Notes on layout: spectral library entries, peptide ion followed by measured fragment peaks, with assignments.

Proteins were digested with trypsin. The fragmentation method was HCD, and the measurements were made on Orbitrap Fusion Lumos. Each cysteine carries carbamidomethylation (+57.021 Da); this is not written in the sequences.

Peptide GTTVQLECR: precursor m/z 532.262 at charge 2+
110.071 3
113.071 3
115.086 6
129.102 6
131.081 7 a2
143.081 7
157.133 3
159.076 4 b2
173.128 25 int TV-CO
175.118 11 y1
178.258 4
178.268 9
183.112 5 int TV-H2O
196.107 3
199.180 12
201.123 8 int TV
211.143 6
224.102 19
227.175 4
228.134 6 int VQ
234.144 9
242.113 37 b3-H2O
256.165 22
260.123 3 b3
272.171 4
288.203 3
295.176 7
313.186 8
318.123 3 y2-NH3
323.171 4
325.663 4
329.181 4 int TVQ
331.197 3 a4
335.149 18 y2
341.181 14 b4-H2O
344.165 8 y5-H2O++
353.170 4 y5++
359.192 3 b4
406.192 7
444.223 8 y7-H2O++
451.230 3
464.191 25 y3
474.263 3
485.741 4
514.252 10
523.255 7 parent-H2O++
535.235 3
536.237 5
577.275 49 y4
606.272 7
607.275 11
687.322 11 y5-H2O
688.308 14 y5-NH3
693.303 37
694.306 60
704.394 3
705.333 100 y5
789.380 3
804.401 33 y6
806.387 19
807.390 51
819.417 6
905.448 18 y7
920.474 12
Confidence: very high, 99%

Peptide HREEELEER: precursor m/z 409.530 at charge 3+
111.390 5
112.019 5
113.843 6
116.070 5
120.860 5
129.102 43
131.081 16
136.838 6
140.915 6
147.587 6 b2++
158.964 18
159.113 17
165.043 8
175.119 34 y1
178.266 100
186.830 9
198.111 7
262.085 13
262.632 17
276.630 13 b4++
278.946 18
281.518 8
283.963 8
304.161 26 y2
304.199 9
314.896 15
314.938 11
316.893 9
317.609 9
327.154 12
332.949 11
341.151 26 b5++
371.240 29
433.204 21 y3
501.268 8
518.276 15
546.287 15 y4
552.251 9 b4
568.321 15
619.011 9
632.317 22
655.352 40
681.297 20 b5
719.351 44
754.467 9
784.453 10
841.441 18
Confidence: very high, 99%